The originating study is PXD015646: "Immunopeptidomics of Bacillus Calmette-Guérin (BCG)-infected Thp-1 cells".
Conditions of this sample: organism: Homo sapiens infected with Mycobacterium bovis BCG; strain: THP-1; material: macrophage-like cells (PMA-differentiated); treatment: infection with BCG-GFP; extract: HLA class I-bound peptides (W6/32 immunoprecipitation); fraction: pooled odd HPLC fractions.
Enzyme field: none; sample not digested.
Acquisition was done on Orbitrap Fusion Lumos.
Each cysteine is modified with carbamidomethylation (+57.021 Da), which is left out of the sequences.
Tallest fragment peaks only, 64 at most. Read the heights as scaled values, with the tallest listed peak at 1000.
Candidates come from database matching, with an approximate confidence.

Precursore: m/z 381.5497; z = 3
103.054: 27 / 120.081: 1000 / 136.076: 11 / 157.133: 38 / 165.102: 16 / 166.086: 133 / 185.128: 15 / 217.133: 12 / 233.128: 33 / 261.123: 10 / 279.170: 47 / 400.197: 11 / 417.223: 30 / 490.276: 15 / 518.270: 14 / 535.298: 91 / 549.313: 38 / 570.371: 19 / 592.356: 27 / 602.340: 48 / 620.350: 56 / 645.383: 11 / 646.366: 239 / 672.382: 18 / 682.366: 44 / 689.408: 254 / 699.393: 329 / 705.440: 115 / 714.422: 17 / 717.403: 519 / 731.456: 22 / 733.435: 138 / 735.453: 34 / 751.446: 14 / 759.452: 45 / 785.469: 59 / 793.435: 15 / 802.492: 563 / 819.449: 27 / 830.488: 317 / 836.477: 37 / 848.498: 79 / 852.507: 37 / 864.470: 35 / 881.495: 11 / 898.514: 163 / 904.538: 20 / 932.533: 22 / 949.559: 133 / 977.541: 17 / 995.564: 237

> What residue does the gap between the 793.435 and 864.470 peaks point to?
Observed difference: 71.035. Matching residue: alanine (A). Residue mass: 71.037.

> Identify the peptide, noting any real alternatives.
FPYRTKALF
How sure: 99%

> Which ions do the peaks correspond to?
immonium F at 120.08, immonium Y at 136.08, y1 at 166.09, a2 at 217.13, y2 at 279.17, PYR internal at 417.22, PYRT internal at 518.27, YRTK internal at 549.31, PYRTK internal at 646.37, PYRTKA internal at 717.40, y6 at 735.45, b6 at 793.44, a7 at 836.48, b7 at 864.47, y7-NH3 at 881.50, y7 at 898.51, y8 at 995.56

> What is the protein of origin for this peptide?
Histone acetyltransferase p300 (EP300, Q09472, Homo sapiens), residues 1353 to 1361 (not unique: other genes encoding it, 1).